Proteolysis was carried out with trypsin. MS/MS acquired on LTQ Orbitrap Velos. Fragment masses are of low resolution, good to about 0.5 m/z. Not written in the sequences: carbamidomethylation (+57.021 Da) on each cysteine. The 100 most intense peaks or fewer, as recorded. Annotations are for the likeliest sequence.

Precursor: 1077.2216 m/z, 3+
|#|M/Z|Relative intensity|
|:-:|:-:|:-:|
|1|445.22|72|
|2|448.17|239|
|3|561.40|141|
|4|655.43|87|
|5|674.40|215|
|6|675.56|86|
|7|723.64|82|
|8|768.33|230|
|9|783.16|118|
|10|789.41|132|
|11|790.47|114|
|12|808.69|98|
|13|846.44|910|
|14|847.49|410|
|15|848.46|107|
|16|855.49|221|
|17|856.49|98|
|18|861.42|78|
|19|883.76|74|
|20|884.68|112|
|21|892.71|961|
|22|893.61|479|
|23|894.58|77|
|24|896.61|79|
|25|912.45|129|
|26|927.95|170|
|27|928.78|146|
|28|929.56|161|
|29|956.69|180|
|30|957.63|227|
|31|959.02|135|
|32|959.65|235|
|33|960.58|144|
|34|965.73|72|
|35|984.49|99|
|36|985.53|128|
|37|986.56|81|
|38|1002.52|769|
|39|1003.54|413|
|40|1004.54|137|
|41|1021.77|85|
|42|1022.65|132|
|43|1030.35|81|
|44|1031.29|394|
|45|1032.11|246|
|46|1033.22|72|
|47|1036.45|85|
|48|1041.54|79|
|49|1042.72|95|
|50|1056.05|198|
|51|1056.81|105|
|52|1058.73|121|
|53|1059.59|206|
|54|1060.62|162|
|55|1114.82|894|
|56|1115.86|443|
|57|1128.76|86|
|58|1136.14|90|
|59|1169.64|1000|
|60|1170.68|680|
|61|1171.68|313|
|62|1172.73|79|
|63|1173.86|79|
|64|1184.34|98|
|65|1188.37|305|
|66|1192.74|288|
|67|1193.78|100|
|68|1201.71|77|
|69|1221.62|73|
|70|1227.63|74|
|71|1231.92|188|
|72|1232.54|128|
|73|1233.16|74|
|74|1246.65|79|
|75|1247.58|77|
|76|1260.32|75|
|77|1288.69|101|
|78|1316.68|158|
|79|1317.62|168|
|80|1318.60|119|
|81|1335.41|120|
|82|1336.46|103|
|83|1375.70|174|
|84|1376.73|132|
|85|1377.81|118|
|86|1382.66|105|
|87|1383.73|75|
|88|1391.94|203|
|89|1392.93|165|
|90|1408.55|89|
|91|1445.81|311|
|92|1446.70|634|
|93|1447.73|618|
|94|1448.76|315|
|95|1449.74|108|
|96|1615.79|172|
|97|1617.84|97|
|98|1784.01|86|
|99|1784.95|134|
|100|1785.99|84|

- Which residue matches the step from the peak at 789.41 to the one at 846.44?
  The match is glycine (G): gap 57.03, residue mass 57.02.

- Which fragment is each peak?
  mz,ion
1169.64,y10
892.71,y16^2+
846.44,y7
1114.82,y20^2+
1002.52,b9
1170.68,y10 isotope
1446.70,b13
1447.73,b13 isotope
1003.54,b9 isotope
847.49,y7 isotope
1031.29,b19^2+
1445.81,y12
1188.37,y21^2+
1192.74,b22^2+
448.17,y3
959.65,y8
768.33,b7
957.63,b18^2+
855.49,b8
674.40,y5
1391.94,b26^2+
1231.92,y22^2+
1375.70,b12
1615.79,y14
927.95,y17^2+
1316.68,y11
960.58,y8 isotope
561.40,y4
1784.95,b17
1376.73,b12 isotope
789.41,y6
985.53,b9-NH3
1335.41,b25^2+
984.49,b9-H2O
808.69,y14^2+
856.49,b8 isotope
1136.14,b21^2+
655.43,b6
675.56,y5 isotope
1784.01,y16
1785.99,b17 isotope
986.56,b9-NH3 isotope
1246.65,b11
1247.58,b11 isotope
1221.62,b23^2+

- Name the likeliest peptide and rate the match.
  DKPTNVLSFPFEAPAGIEM[+15.9949]PLLGDLIICR
Confidence in the match: 99%

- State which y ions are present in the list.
  y3, y4, y5, y6, y7, y8, y10, y11, y12, y14, y16, y17, y20, y21 and y22.

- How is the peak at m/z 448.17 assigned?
  It is y3 at m/z 448.17: the last 3 residues (ICR), charge 1+.